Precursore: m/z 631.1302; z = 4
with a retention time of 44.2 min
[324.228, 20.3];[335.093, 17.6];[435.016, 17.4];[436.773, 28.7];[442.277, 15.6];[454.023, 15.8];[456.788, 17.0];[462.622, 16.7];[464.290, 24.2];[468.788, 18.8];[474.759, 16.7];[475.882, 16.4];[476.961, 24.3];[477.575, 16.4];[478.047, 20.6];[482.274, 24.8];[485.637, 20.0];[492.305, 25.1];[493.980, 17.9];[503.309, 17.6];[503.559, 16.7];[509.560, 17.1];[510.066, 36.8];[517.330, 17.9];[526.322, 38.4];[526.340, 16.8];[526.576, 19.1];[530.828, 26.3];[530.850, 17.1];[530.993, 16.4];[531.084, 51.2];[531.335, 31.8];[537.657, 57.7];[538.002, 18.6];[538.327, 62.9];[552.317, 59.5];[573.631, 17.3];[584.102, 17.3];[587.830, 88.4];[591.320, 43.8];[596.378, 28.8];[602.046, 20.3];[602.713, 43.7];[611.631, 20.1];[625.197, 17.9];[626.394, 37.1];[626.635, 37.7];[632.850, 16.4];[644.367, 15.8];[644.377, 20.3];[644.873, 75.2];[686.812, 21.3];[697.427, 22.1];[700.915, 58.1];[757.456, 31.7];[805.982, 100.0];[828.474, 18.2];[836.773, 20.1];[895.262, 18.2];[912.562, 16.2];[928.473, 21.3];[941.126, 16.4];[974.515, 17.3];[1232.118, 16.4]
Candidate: LAKPLSSLTPLIIAAKEAIKNSSR
Certainty: high
Elemental formula: C113H201N31O33; Backbone bonds with an ion: 8 of 23; Protein match: Serine/threonine-protein kinase PAK 3 (Pak3, Q61036); Location: 536-559; Organism: Mus musculus; Residues the ladder does not order: L1-S7, L8-T9, A15-I19, K20-R24
Peak labels: 324.23 is internal PLI, 537.66 is y15^3, 552.32 is y10^2, 587.83 is y11^2, 591.32 is y5, 626.64 is precursor-H2O^4, 644.38 is y12^2, 697.43 is b7, 700.92 is y13^2, 757.46 is y14^2, 805.98 is y15^2

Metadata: The specimen is from Mus musculus. The sample: material: hippocampus; extract: endogenous peptide extract. Enzyme: none (no digestion step). The instrument was timsTOF HT.